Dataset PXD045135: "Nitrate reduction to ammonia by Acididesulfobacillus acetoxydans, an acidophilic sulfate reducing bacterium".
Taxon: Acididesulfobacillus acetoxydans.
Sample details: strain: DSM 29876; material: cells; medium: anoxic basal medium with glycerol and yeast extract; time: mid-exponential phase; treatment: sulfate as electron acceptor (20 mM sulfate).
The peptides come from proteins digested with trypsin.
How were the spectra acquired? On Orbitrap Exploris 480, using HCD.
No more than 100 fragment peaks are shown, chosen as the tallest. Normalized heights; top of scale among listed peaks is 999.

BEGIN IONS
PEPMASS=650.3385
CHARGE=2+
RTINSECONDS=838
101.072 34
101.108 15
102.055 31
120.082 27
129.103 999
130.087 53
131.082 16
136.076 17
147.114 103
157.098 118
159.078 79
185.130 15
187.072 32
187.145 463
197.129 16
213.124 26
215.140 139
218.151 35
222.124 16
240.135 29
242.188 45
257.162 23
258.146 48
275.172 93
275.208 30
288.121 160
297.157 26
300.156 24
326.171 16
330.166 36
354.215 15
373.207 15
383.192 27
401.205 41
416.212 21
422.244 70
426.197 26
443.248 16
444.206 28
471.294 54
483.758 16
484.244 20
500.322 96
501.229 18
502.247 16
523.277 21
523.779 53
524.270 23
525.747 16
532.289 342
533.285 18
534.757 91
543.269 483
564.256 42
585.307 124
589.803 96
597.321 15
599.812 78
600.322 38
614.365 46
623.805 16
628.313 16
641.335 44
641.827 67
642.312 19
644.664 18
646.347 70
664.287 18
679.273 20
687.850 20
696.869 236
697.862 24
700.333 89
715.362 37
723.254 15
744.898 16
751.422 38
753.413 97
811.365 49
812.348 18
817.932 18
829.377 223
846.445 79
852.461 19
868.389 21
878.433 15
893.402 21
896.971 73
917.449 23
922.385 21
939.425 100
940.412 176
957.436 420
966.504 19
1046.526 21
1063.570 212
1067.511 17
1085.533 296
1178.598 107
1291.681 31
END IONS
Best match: TLKQEDYFGAK
How sure: 99%
Mods: none; Intensity explained: 61%; Bond coverage: 10 of 10; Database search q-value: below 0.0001; Protein: CobQ/CobB/MinD/ParA nucleotide binding domain protein (DEACI_4122, A0A8S0WAB2); Measured neutral mass: 1298.662 Da; Residues the ladder does not order: none
Identified fragments: 147.114 y1 +K, 218.151 y2 +A, 275.172 y3 +G, 422.244 y4 +F, 585.307 y5 +Y, 700.333 y6 +D, 829.377 y7 +E, 957.436 y8 +Q, 1085.533 y9 +K, 543.269 y9^2, 599.812 y10^2 +L, 215.140 b2 +TL, 471.294 b4 +KQ, 715.362 b6 +ED, 878.433 b7 +Y, 129.103 y1-18, 130.087 y1-17, 257.162 y3-18, 258.146 y3-17, 811.365 y7-18, 812.348 y7-17, 939.425 y8-18, 940.412 y8-17, 534.757 y9-17^2, 197.129 b2-18, 187.145 a2, 641.335 prec-18^2, 641.827 prec-17^2, 242.188 int LK, 501.229 int KQED, 101.072 immonium Q, 101.108 immonium K, 102.055 immonium E, 120.082 immonium F, 136.076 immonium Y
Likely co-fragmented peptide: GVTGEITIDPNTHNPQKK, 3+, precursor 650.34. Ions: 157.098 b2, 275.208 y2, 500.322 y4, 614.365 y5, 751.422 y6, 1063.570 y9, 1178.598 y10, 1291.681 y11